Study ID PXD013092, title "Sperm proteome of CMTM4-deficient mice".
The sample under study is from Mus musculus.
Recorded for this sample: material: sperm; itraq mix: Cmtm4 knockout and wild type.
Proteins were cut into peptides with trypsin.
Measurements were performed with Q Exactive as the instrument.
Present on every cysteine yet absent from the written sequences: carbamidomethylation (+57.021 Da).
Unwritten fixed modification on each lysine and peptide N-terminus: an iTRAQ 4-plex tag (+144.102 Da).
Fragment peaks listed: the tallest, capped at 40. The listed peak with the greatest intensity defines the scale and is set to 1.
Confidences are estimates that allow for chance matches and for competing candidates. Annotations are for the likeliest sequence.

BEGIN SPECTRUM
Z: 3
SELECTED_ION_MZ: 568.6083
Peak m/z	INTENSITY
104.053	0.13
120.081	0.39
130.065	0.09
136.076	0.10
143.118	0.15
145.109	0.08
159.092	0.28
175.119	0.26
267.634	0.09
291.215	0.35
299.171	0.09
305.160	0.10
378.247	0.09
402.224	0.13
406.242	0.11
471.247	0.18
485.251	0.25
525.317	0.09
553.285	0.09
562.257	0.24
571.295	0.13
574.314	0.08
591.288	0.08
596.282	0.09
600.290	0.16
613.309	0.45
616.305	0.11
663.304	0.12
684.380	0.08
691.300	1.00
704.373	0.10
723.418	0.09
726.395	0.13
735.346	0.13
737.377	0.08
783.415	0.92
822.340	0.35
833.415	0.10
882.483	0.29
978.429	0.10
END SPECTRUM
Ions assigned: y1+ +R (175.119); y3+ +YF (485.251); y4+ +Q (613.309); y5+ +I (726.395); y6+ +G (783.415); y7+ +V (882.483); b2+ +AW (402.224); b3+ +C (562.257); b4+ +E (691.300); b5+ +M (822.340); b7+ +VG (978.429); y2-NH3+ (305.160); y4-NH3+ (596.282); a4+ (663.304); GIQ internal (299.171); M immonium (104.053); F immonium (120.081); Y immonium (136.076); W immonium (159.092); intact tag (145.109)
Best match: AWCEMVGIQYFR
Match confidence: secure
Modifications: only the fixed ones; Backbone bonds with an ion: 9 of 11; Source protein: 85/88 kDa calcium-independent phospholipase A2 (Pla2g6, P97819); Precursor neutral mass: 1702.803 Da